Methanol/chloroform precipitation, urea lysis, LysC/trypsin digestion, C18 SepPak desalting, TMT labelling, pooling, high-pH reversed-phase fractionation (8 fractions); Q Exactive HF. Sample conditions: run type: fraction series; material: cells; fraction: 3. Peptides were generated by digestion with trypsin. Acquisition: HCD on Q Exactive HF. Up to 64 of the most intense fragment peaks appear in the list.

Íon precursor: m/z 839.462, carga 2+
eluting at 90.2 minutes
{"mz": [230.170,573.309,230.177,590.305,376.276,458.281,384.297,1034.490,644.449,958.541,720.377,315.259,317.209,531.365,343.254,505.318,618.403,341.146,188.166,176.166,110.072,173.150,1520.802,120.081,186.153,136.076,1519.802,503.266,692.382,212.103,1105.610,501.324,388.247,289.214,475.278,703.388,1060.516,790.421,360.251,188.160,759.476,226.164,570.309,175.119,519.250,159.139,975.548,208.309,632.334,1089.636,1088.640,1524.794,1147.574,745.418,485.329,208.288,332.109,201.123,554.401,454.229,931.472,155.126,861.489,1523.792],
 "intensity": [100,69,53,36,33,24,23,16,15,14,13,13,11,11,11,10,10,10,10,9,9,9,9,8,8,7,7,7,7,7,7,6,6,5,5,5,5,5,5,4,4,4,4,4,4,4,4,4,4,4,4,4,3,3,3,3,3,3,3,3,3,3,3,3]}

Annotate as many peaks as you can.
ion	m/z
y1	376.276
y2	505.318
y3	618.403
y5	861.489
y6	958.541
y7	1105.610
b1	343.254
b2	458.281
b3	573.309
b4	720.377
b6	931.472
b7	1060.516
a1	315.259
a4	692.382
internal PNE	341.146
internal PNEL	454.229
imm. F	120.081
cleaved tag	230.170

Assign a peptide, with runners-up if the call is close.
(tmt)-IDDFPNELEK(tmt)
Certainty: 0.99

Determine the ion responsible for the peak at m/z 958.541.
The peak at m/z 958.541 is assigned to y6, which represents the last 6 residues (PNELEK), charge 1+.

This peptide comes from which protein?
Lymphoid-specific helicase (HELLS, Q9NRZ9), residues 521 to 530.

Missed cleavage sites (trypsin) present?
None.